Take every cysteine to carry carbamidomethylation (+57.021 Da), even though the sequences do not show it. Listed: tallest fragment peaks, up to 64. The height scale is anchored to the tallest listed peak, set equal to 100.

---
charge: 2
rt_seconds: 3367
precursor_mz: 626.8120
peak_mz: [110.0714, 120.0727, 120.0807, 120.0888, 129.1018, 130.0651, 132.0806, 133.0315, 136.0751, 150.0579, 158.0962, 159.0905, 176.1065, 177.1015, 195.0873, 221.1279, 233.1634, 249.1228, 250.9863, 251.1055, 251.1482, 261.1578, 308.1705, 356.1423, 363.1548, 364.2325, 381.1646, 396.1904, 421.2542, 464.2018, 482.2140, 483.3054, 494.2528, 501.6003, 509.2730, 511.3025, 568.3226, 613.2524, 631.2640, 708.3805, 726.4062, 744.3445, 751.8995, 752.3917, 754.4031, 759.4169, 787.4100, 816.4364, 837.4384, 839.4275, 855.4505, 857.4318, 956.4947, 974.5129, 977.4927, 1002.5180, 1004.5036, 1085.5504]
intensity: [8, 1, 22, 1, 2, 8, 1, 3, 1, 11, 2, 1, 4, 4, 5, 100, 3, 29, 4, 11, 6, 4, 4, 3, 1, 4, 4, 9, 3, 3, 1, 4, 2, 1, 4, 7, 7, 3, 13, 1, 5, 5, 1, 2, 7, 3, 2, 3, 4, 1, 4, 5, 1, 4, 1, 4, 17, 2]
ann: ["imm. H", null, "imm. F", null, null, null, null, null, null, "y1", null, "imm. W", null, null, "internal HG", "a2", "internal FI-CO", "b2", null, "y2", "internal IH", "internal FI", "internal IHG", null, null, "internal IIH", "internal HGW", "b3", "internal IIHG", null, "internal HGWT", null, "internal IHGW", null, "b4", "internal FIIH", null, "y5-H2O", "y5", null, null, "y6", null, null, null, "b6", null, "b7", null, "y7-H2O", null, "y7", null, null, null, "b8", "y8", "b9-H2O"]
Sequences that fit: {"TFFIIHGWTM": 0.99}
Elemental formula: C62H85N13O13S
Monoisotopic mass: 1251.6111 Da
Explained intensity: 78%
Cleavages seen: 8 of 9

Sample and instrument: The sample derives from Homo sapiens. Fragmentation: HCD.